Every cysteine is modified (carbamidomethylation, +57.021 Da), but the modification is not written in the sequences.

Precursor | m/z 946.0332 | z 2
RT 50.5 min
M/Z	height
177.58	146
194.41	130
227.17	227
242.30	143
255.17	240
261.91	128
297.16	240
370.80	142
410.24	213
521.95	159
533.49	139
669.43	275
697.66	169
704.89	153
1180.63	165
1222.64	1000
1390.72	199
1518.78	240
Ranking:
1. [+42.0106]-VLIDGRPSNIDPAQLLK (prob. 35%)
Precursor neutral mass: 1890.052 Da
Fragment annotation:
669.43: y_6
704.89: y_13 2+
255.17: b_2
1222.64: b_11
1390.72: b_13
1518.78: b_14
227.17: a_2
297.16: PAQ internal
410.24: PAQL internal

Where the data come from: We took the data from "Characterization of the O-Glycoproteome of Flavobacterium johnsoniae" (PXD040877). The specimen is from Flavobacterium johnsoniae UW101. Sample conditions: strain: UW101; extract: SDS-PAGE gel bands, trypsin digest. The protease here was trypsin. The data come from Orbitrap Fusion Lumos.